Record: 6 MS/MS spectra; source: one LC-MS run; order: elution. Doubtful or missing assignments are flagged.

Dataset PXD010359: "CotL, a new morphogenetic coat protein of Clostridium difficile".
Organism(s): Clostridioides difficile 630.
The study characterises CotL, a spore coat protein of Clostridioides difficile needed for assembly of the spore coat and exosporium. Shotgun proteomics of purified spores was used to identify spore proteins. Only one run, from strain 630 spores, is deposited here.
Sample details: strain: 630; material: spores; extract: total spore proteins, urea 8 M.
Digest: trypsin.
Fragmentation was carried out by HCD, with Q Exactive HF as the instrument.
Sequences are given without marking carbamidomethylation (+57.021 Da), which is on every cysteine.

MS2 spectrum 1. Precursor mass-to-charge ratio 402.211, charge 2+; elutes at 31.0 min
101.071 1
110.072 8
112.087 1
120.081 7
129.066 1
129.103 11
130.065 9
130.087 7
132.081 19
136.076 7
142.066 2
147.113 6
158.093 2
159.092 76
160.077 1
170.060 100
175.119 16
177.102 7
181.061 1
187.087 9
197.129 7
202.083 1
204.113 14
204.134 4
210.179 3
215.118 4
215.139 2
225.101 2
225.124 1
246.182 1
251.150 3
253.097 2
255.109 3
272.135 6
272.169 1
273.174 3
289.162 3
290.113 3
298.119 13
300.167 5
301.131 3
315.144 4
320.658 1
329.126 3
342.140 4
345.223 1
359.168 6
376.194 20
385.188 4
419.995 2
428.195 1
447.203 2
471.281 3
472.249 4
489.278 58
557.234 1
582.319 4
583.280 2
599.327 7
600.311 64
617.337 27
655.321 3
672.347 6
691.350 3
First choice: unassigned

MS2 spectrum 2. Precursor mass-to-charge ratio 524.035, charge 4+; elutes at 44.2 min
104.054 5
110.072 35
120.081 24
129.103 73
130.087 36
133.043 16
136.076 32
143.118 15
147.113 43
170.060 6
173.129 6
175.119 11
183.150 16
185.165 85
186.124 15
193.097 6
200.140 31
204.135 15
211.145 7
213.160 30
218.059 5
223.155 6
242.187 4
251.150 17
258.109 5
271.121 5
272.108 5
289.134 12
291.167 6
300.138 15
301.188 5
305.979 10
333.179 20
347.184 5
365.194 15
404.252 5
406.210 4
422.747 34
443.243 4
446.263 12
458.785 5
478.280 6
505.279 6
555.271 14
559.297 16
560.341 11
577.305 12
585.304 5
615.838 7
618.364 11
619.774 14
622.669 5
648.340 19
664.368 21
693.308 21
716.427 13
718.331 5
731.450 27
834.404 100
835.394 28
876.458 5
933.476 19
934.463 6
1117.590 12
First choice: NIHLCKPLASDEREGLLK
Reliability: 0.98
Modified residues: only the fixed ones
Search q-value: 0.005
Marked peaks:
* 110.072 = H immonium
* 129.103 = y1-H2O
* 130.087 = y1-NH3
* 133.043 = C(cam) immonium
* 147.113 = y1
* 200.140 = a2
* 242.187 = y2-H2O
* 347.184 = b3-H2O
* 365.194 = b3
* 422.747 = y7²⁺
* 443.243 = y12³⁺
* 478.280 = b4
* 555.271 = b14³⁺
* 559.297 = y10²⁺
* 615.838 = y11²⁺
* 622.669 = y16³⁺
* 664.368 = y12²⁺
* 1117.590 = y10

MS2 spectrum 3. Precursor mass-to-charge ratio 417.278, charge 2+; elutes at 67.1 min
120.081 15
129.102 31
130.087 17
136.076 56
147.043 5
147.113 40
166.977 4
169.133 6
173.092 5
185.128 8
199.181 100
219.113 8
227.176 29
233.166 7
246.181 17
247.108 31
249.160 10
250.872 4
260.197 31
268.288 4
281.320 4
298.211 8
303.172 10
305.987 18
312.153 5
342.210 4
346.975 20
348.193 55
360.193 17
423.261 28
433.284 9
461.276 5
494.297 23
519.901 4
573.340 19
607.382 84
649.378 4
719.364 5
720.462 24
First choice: LLIAYIK
Reliability: 0.98
Modified residues: none
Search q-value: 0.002
Marked peaks:
* 129.102 = y1-H2O
* 130.087 = y1-NH3
* 136.076 = Y immonium
* 147.113 = y1
* 185.128 = int IA
* 199.181 = a2
* 227.176 = b2
* 260.197 = y2
* 298.211 = int LIA
* 348.193 = int IAY
* 423.261 = y3
* 461.276 = int LIAY
* 494.297 = y4
* 607.382 = y5
* 720.462 = y6

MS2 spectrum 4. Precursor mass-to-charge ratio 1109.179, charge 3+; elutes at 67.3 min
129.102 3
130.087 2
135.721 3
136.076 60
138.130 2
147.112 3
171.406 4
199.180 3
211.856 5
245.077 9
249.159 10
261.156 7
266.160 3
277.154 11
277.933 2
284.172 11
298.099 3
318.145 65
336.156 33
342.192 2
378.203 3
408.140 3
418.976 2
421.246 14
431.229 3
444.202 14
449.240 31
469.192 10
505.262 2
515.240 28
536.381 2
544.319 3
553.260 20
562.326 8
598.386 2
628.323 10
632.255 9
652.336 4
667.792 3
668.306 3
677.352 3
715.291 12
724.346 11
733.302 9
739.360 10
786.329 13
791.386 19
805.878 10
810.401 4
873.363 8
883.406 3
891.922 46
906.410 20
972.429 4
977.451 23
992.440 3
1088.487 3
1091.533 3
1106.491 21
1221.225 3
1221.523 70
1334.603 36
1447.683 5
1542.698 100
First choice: no confident match

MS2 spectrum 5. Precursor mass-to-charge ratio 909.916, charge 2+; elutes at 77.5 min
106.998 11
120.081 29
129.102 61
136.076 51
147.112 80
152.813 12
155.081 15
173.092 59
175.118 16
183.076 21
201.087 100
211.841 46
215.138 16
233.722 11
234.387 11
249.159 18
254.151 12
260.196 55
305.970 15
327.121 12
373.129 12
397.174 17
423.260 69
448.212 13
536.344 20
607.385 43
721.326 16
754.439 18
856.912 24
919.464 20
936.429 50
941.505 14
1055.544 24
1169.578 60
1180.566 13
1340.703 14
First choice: EAVDSM(ox)NDDAFALYLK selected as M+1
Reliability: 0.90
Modified residues: oxidation on M6
Marked peaks:
* 120.081 = F immonium
* 129.102 = y1-H2O
* 136.076 = Y immonium
* 147.112 = y1
* 173.092 = a2
* 183.076 = b2-H2O
* 201.087 = b2
* 260.196 = y2
* 397.174 = b4-H2O
* 423.260 = y3
* 536.344 = y4
* 607.385 = y5
* 754.439 = y6
* 1055.544 = y9
* 1169.578 = y10

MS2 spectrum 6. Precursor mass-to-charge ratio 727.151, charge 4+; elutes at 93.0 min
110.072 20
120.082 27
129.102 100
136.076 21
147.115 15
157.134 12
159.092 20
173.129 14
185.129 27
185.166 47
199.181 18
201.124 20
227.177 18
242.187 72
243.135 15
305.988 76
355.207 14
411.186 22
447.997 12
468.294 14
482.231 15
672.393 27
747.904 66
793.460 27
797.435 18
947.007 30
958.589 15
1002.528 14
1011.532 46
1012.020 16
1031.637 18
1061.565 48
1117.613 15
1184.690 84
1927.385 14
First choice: LAISSSILVEGELVSTEGAKQPVEIHAK
Reliability: 0.90
Modified residues: none
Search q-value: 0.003
Marked peaks:
* 110.072 = H immonium
* 129.102 = y1-H2O
* 147.115 = y1
* 157.134 = a2
* 185.129 = b2
* 201.124 = y2-NH3
* 355.207 = y3
* 468.294 = y4
* 672.393 = b7
* 747.904 = y14²⁺
* 793.460 = y7
* 797.435 = y15²⁺
* 947.007 = y18²⁺
* 1002.528 = y19-H2O²⁺
* 1011.532 = y19²⁺
* 1117.613 = y21²⁺